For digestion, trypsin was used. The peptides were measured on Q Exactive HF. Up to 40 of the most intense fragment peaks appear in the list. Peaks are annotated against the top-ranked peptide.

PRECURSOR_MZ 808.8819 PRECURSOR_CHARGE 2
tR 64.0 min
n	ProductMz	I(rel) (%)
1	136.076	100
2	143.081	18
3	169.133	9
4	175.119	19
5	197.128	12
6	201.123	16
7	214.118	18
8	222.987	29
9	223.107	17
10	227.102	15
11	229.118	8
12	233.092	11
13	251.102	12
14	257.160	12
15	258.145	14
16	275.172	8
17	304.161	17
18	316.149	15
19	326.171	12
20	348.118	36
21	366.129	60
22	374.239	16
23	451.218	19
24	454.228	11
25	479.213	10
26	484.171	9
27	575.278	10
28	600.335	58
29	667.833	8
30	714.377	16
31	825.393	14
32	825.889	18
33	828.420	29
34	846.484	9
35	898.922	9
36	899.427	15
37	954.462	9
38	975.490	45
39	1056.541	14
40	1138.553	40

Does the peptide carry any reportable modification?
No.

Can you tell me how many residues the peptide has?
The peptide is 13 residues long.

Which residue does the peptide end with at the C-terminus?
Lysine (K).

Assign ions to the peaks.
136.08 → imm. Y
201.12 → internal DL-CO
223.11 → a2
227.10 → internal PE
229.12 → internal DL
233.09 → b2-H2O
251.10 → b2
257.16 → y2-H2O
258.15 → y2-NH3
275.17 → y2
316.15 → internal SDL
326.17 → internal PEV
348.12 → b3-H2O
366.13 → b3
374.24 → y3
451.22 → a4
454.23 → internal PEVQ
479.21 → b4
600.34 → y5
714.38 → y6
828.42 → y7
975.49 → y8
1138.55 → y9

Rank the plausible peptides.
#1 YSDLYFNNPEVQK, probability 99%